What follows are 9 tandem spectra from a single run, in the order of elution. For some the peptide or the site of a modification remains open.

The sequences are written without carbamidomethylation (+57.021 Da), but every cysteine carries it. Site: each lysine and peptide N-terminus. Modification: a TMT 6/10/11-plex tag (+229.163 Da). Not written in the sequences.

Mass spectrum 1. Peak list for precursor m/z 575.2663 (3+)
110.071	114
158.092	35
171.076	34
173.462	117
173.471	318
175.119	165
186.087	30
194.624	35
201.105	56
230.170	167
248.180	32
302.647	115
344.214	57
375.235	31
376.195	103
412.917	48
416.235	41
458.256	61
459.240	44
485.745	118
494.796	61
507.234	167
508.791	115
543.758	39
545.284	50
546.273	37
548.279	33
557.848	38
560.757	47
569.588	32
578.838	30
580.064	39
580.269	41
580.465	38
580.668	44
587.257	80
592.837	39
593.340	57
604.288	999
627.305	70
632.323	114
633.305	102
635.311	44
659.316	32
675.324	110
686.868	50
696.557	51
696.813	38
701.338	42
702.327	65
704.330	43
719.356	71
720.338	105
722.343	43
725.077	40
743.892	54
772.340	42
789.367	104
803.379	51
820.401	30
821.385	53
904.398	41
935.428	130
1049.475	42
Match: NNSSSTN(+0.98)NAPMSNR
How sure: 0.65
Alternatives: NN(+0.98)SSSTNNAPMSNR - 0.30
Localization is not certain.
Peak assignments, taking the likeliest candidate: 175.119 -> y1 | 376.195 -> y3 | 507.234 -> y4 | 604.288 -> y5 | 302.647 -> y5^2+ | 675.324 -> y6 | 789.367 -> y7 | 904.398 -> y8 | 344.214 -> b1 | 458.256 -> b2 | 545.284 -> b3 | 632.323 -> b4 | 719.356 -> b5 | 820.401 -> b6 | 935.428 -> b7 | 1049.475 -> b8 | 158.092 -> y1-NH3 | 587.257 -> y5-NH3 | 772.340 -> y7-NH3 | 701.338 -> b5-H2O | 702.327 -> b5-NH3 | 803.379 -> b6-NH3 | 569.588 -> parent-NH3^3+ | 186.087 -> int(NA) | 230.170 -> whole tag

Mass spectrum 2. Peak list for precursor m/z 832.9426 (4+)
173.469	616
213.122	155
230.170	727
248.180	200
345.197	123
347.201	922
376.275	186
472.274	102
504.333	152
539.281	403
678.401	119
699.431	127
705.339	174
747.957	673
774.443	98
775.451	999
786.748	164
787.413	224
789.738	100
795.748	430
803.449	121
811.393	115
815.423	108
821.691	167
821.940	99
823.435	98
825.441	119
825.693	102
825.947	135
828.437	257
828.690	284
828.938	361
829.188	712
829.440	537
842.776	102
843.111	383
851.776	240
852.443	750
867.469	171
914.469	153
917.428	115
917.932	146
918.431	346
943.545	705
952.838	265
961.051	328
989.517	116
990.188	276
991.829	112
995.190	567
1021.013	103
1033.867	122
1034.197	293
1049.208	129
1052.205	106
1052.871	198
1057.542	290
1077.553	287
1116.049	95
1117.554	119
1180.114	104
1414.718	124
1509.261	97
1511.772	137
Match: NQQQSSSSSSRPSQN(+0.98)PPKPAPSSQK via the M+1 peak
How sure: 0.30
Alternatives: N(+0.98)QQQ(+0.98)SSSSSSRPSQNPPKPAPSSQK - 0.20; N(+0.98)QQ(+0.98)QSSSSSSRPSQNPPKPAPSSQK - 0.10; N(+0.98)Q(+0.98)QQSSSSSSRPSQNPPKPAPSSQK - 0.10
Peak assignments, taking the likeliest candidate: 376.275 -> y1 | 504.333 -> y2 | 678.401 -> y4 | 775.451 -> y5 | 943.545 -> y7 | 699.431 -> y9^2+ | 747.957 -> y10^2+ | 867.469 -> y21^3+ | 952.838 -> y23^3+ | 472.274 -> b2 | 815.423 -> b5 | 917.428 -> b15^2+ | 795.748 -> b18^3+ | 851.776 -> b20^3+ | 828.437 -> parent-NH3^4+ | 230.170 -> whole tag | 828.690 -> parent-NH3^4+ isotope | 828.938 -> parent-NH3^4+ 2nd isotope | 829.188 -> parent-NH3^4+ 3rd isotope | 917.932 -> b15^2+ isotope

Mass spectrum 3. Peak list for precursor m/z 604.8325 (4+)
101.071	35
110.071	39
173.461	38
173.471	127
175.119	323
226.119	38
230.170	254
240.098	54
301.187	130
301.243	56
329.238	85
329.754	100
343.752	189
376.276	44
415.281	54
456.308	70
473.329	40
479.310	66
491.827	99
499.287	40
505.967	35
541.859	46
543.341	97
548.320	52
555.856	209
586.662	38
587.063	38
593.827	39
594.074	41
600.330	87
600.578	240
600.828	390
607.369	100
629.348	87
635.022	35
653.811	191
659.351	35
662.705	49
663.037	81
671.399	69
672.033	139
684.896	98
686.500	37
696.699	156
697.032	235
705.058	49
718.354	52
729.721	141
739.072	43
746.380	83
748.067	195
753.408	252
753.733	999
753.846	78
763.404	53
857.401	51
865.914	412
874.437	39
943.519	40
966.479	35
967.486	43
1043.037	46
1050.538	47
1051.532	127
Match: unidentified

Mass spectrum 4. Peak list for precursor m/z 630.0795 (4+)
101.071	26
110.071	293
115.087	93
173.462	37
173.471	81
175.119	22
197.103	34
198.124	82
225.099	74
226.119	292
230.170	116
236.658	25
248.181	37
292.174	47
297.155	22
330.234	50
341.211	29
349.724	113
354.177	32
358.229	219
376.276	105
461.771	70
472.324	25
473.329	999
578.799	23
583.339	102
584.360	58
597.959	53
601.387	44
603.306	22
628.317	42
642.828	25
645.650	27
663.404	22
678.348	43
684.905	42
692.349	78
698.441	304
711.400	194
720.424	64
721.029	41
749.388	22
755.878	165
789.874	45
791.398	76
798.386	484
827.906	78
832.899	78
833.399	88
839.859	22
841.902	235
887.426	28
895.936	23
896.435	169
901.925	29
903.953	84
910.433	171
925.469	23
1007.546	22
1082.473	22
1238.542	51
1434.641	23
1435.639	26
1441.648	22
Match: unknown

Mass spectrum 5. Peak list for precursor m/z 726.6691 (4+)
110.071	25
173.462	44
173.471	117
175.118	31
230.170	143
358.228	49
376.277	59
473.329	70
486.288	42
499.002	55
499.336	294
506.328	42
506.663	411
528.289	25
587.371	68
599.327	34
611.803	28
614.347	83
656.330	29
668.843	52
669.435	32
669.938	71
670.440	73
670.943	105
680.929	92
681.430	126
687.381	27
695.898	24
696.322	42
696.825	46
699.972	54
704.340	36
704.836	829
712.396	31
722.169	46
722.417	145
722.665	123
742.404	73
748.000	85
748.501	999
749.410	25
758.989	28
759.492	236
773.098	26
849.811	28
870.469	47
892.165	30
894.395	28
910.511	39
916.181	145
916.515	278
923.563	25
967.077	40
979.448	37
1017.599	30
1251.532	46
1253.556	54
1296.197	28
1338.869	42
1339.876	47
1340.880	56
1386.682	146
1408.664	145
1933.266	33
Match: QQQQQTSAAADPPKKPNK + a sodium ion in place of a proton (+21.982 Da) (site open)
How sure: 0.90
Peak assignments: 376.277 -> y1 | 587.371 -> y3 | 699.972 -> y6^2+ | 748.501 -> y7^2+ | 499.336 -> y7^3+ | 923.563 -> y11^2+ | 967.077 -> y12^2+ | 1017.599 -> y13^2+ | 358.228 -> b1 | 486.288 -> b2 | 614.347 -> b3 | 742.404 -> b4 | 870.469 -> b5 | 1408.664 -> b11 | 773.098 -> b15^3+ | 722.169 -> parent-H2O^4+ | 722.417 -> parent-NH3^4+ | 230.170 -> whole tag | 722.665 -> parent-NH3^4+ isotope

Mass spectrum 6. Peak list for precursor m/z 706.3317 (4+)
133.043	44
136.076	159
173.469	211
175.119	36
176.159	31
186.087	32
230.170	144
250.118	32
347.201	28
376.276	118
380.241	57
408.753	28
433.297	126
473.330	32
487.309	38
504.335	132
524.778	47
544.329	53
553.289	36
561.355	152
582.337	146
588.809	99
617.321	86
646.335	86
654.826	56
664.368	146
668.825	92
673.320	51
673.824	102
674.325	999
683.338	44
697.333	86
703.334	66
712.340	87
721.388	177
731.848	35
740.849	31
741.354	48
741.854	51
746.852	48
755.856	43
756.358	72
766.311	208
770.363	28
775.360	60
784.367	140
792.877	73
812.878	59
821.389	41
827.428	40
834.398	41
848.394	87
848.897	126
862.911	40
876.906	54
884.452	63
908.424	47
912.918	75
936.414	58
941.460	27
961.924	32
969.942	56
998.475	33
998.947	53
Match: no confident match

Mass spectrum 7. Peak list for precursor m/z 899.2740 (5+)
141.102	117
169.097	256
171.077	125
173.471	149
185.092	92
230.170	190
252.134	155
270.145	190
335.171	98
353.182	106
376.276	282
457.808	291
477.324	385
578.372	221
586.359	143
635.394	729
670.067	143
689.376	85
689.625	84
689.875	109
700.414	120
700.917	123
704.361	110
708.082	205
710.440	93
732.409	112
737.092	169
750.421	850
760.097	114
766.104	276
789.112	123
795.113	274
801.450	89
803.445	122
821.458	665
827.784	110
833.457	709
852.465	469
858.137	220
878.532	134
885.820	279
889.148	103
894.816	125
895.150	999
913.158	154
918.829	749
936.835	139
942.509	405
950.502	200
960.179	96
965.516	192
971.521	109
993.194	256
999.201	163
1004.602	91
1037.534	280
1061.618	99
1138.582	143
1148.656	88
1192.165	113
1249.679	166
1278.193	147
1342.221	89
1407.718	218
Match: VIKDQEVEIREPINSSSNGQAASTAPATTSEAN(+0.98)GTTK via the M+2 peak
How sure: 0.90
Modifications: deamidation on N33
Peak assignments: 376.276 -> y1 | 477.324 -> y2 | 578.372 -> y3 | 635.394 -> y4 | 750.421 -> y5 | 821.458 -> y6 | 950.502 -> y7 | 1037.534 -> y8 | 1138.582 -> y9 | 1407.718 -> y12 | 704.361 -> y12^2+ | 457.808 -> b4^2+ | 586.359 -> b6^2+ | 700.414 -> b8^2+ | 1004.602 -> b13^2+ | 670.067 -> b13^3+ | 1061.618 -> b14^2+ | 708.082 -> b14^3+ | 737.092 -> b15^3+ | 1148.656 -> b16^2+ | 766.104 -> b16^3+ | 1192.165 -> b17^2+ | 795.113 -> b17^3+ | 894.816 -> b20^3+ | 732.409 -> y5-H2O | 803.445 -> y6-H2O | 141.102 -> int(AP-CO) | 169.097 -> int(AP) | 252.134 -> int(TAP-H2O) | 270.145 -> int(TAP) | 230.170 -> whole tag | 700.917 -> b8^2+ isotope | 895.150 -> b20^3+ isotope

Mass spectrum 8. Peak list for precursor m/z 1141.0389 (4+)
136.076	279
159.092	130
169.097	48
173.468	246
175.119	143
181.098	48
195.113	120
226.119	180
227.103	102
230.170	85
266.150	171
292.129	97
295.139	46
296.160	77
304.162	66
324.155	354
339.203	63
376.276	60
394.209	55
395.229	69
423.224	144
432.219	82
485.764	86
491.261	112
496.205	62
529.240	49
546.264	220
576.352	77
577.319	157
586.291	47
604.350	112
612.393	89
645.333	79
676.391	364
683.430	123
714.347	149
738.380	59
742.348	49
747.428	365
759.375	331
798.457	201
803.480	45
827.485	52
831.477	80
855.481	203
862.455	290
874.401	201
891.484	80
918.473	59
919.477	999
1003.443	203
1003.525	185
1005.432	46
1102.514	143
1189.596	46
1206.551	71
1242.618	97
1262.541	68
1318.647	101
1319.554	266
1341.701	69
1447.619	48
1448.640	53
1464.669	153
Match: M(+15.99)SIVAN(+0.98)GPPEVYQPPAPQIGGLGDWEYQGCVEDNVNQER via the M+1 peak
How sure: 0.85
Modifications: oxidation on M1 and deamidation on N6
Peak assignments: 175.119 -> y1 | 304.162 -> y2 | 432.219 -> y3 | 546.264 -> y4 | 645.333 -> y5 | 759.375 -> y6 | 874.401 -> y7 | 1003.443 -> y8 | 1102.514 -> y9 | 1262.541 -> y10 | 1319.554 -> y11 | 1447.619 -> y12 | 1464.669 -> y26^2+ | 577.319 -> b3 | 676.391 -> b4 | 747.428 -> b5 | 862.455 -> b6 | 919.477 -> b7 | 1242.618 -> b10 | 1341.701 -> b11 | 529.240 -> y4-NH3 | 742.348 -> y6-NH3 | 612.393 -> b4-CH4SO | 683.430 -> b5-CH4SO | 798.457 -> b6-CH4SO | 855.481 -> b7-CH4SO | 891.484 -> a7 | 169.097 -> int(PA) | 195.113 -> int(PP) | 226.119 -> int(QP) | 227.103 -> int(PE) | 266.150 -> int(PPA) | 292.129 -> int(YQ) | 324.155 -> int(PPE) | 339.203 -> int(PQI) | 394.209 -> int(QPPA) | 423.224 -> int(PPEV) | 491.261 -> int(PPAPQ) | 586.291 -> int(PPEVY) | 604.350 -> int(PPAPQI) | 714.347 -> int(PPEVYQ) | 136.076 -> imm. Y | 159.092 -> imm. W | 230.170 -> whole tag

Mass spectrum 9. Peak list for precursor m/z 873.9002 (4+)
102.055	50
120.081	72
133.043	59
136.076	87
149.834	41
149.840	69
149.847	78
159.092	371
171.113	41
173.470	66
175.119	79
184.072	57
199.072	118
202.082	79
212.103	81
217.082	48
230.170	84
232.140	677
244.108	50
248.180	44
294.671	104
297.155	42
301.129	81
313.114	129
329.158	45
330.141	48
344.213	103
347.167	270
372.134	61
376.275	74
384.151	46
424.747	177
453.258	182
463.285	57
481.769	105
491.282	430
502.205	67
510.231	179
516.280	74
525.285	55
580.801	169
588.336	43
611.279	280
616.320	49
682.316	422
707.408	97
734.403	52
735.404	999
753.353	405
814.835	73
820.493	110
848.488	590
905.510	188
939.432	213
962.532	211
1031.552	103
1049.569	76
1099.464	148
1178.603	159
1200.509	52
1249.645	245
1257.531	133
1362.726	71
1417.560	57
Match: NFPFIGGSEAIGGWNSPNCGTCWAATYN(+0.98)GR via the M+1 peak
How sure: 0.80
Alternatives: NFPFIGGSEAIGGWN(+0.98)SPNCGTCWAATYN(+0.98)GR - 0.10
The 1 Da shift has two readings: isotope or deamidation.
Peak assignments, taking the likeliest candidate: 175.119 -> y1 | 232.140 -> y2 | 347.167 -> y3 | 510.231 -> y4 | 611.279 -> y5 | 682.316 -> y6 | 753.353 -> y7 | 939.432 -> y8 | 1099.464 -> y9 | 1200.509 -> y10 | 1257.531 -> y11 | 1417.560 -> y12 | 814.835 -> y14^2+ | 344.213 -> b1 | 491.282 -> b2 | 588.336 -> b3 | 735.404 -> b4 | 848.488 -> b5 | 905.510 -> b6 | 962.532 -> b7 | 1049.569 -> b8 | 1178.603 -> b9 | 1249.645 -> b10 | 1362.726 -> b11 | 329.158 -> y3-H2O | 330.141 -> y3-NH3 | 1031.552 -> b8-H2O | 463.285 -> a2 | 707.408 -> a4 | 820.493 -> a5 | 171.113 -> int(IG) | 184.072 -> int(NS-H2O) | 199.072 -> int(SE-H2O) | 202.082 -> int(NS) | 212.103 -> int(PN) | 217.082 -> int(SE) | 244.108 -> int(GW) | 301.129 -> int(WN) | 372.134 -> int(PNC) | 102.055 -> imm. E | 120.081 -> imm. F | 133.043 -> imm. C(cam) | 136.076 -> imm. Y | 159.092 -> imm. W | 230.170 -> whole tag

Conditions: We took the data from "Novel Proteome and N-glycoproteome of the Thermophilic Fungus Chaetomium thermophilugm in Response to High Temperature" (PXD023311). The material is from Thermochaetoides thermophila. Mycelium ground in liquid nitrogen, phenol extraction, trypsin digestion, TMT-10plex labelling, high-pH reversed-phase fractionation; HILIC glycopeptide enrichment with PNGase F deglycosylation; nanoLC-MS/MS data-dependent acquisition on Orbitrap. Recorded for this sample: strain: CGMCC 3.17990; material: mycelium; medium: CCM medium; time: 3 days growth; temperature: 30, 50 and 55 °C mixed in one TMT set; fraction: 3. Digested with trypsin. Recorded with HCD fragmentation (instrument: Q Exactive Plus).